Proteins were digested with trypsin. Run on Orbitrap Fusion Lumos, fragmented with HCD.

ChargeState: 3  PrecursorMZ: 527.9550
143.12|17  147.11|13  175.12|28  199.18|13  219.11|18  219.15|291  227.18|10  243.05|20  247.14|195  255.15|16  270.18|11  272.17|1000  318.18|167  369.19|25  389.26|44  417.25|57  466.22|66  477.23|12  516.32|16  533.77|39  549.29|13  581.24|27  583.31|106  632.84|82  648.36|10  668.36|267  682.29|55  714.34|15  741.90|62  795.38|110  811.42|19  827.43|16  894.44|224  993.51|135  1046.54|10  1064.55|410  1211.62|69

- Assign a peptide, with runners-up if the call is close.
  VFAVVITDGRHDPR
Confidence: 99%

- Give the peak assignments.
  272.17 y2, 219.15 a2, 668.36 y12(2+), 247.14 b2, 318.18 b3, 583.31 y10(2+), 632.84 y11(2+), 466.22 int. DGRH, 741.90 y13(2+), 417.25 b4, 389.26 a4, 533.77 y9(2+), 175.12 y1, 369.19 y6(2+), 219.11 int. FA, 516.32 b5, 255.15 y2-NH3, 477.23 y8(2+), 270.18 int. AVV

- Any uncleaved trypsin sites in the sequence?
  1, after R10.